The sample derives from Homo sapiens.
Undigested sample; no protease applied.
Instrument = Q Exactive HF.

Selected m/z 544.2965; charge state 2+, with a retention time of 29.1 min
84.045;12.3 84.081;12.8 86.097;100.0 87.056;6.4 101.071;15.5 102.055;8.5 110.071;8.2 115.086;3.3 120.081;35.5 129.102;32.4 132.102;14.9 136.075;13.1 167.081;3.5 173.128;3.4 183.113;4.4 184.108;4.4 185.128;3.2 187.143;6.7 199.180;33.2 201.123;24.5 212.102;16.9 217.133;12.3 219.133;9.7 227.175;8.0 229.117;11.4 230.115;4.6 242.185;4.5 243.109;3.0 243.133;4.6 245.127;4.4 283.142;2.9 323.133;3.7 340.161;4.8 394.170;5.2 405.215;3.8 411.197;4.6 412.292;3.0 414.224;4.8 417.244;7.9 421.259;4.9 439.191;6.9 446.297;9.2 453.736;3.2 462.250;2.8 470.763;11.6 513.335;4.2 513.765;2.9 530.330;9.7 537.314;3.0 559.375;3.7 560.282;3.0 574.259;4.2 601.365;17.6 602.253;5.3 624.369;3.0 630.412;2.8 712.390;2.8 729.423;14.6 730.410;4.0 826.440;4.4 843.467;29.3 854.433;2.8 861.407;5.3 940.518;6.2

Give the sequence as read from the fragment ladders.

Since the precursor at m/z 544.2965 has charge 2+, its neutral mass is 1086.578 Da.

Starting from water plus a proton (19.018), the y series reads from the C-terminus:
y1 132.102: +113.084 = L/I
y3 417.244: +285.142 = a gap that could be E + R, or V + W
y4 530.330: +113.086 = L/I
y5 601.365: +71.035 = A
y6 729.423: +128.058 = Q
y7 843.467: +114.044 = N
y8 940.518: +97.051 = P
Last y -> MH+ (whole peptide): 147.07 = F

So far the sequence reads FPNQAL{285.142}L, with masses in place of the unread parts. L = Leu or Ile.

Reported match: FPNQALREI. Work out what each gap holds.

RE weighs 285.144, for the gap of 285.142.
Total: 1086.582 Da calculated, 1086.578 Da from the precursor.

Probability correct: 0.99
Matched peaks: 84.045: E-H2O immonium; 86.097: L/I immonium; 87.056: N immonium; 101.071: Q immonium; 102.055: E immonium; 120.081: F immonium; 132.102: y1; 184.108: PN-CO internal; 185.128: AL internal; 212.102: PN internal; 217.133: a2; 243.109: NQ internal; 243.133: y2-H2O; 245.127: b2; 340.161: PNQ internal; 411.197: PNQA internal; 414.224: b7++; 417.244: y3; 462.250: y8-NH3++; 470.763: y8++; 530.330: y4; 601.365: y5; 712.390: y6-NH3; 729.423: y6; 826.440: y7-NH3; 843.467: y7; 940.518: y8